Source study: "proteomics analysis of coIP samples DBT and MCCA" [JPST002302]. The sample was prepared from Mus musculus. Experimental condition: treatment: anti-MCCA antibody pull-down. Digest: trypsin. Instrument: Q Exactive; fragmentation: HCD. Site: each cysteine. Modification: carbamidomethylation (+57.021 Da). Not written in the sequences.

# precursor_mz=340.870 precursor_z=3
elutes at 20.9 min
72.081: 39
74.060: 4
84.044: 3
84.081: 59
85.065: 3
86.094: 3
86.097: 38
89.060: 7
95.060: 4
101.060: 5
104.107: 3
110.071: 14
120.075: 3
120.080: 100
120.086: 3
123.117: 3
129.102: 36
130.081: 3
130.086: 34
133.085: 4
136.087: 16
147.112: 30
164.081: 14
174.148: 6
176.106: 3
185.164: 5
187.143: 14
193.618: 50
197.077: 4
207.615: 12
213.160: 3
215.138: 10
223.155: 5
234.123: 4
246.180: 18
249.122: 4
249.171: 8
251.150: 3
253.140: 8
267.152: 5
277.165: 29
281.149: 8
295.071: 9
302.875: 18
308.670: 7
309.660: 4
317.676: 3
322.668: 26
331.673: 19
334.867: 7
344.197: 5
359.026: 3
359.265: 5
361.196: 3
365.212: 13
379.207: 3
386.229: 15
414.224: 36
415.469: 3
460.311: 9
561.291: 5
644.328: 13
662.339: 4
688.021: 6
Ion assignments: y1+ +K (147.112), y1++ (74.060), y2+ +V (246.180), y3+ +L (359.265), y4+ +T (460.311), b1+ +[Delta:H(2)C(2)]-H (164.081), b2+ +L (277.165), b3+ +H (414.224), b3++ (207.615), b4+ +F (561.291), b4++ (281.149), b5+ +T (662.339), b5++ (331.673), y1-H2O+ (129.102), y1-NH3+ (130.086), b2-H2O++ (130.081), b5-H2O+ (644.328), b5-H2O++ (322.668), b6-H2O++ (379.207), a1+ (136.087), a2+ (249.171), a3+ (386.229), precursor-H2O+++ (334.867), internal-LV-CO (185.164), internal-TL-CO (187.143), internal-LV (213.160), internal-TL (215.138), internal-LH-CO (223.155), internal-FT (249.122), internal-LH (251.150), Imm-V (72.081), Imm-K-NH3 (84.081), Imm-L/I (86.097), Imm-H (110.071), Imm-F (120.080)
Top candidate: [Delta:H(2)C(2)]-HLHFTLVK
Probability: 85%
Matched intensity: 77%
Precursor neutral mass: 1019.588 Da